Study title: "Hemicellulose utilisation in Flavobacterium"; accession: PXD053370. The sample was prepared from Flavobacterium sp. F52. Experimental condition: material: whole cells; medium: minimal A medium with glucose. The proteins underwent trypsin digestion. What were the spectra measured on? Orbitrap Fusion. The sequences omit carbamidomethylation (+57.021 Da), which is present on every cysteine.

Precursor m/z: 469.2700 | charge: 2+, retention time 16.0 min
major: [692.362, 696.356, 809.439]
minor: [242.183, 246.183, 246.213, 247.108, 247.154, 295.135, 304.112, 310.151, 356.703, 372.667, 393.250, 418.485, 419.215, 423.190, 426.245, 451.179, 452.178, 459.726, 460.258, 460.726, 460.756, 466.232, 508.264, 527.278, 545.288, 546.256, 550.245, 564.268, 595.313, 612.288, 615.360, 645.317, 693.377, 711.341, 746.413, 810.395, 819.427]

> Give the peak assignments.
m/z 246.183: y2
m/z 393.250: y3
m/z 595.313: y5
m/z 696.356: y6
m/z 809.439: y7
m/z 242.183: b2
m/z 545.288: b5
m/z 692.362: b6
m/z 527.278: b5-H2O
m/z 460.258: precursor-H2O++
m/z 460.756: precursor-NH3++
m/z 304.112: int TSD
m/z 451.179: int TSDF

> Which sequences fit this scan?
KITSDFVK
How sure: secure
Alternative assignments: -

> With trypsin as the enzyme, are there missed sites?
The enzyme failed to cut after K1, giving a count of 1.

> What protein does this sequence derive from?
Fumarate hydratase class I (NU08_2947, A0A444VWW3, Flavobacterium anhuiense), residues 21 to 28.

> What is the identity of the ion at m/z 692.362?
m/z 692.362 is labelled b6, which refers to the first 6 residues (KITSDF), charge 1+.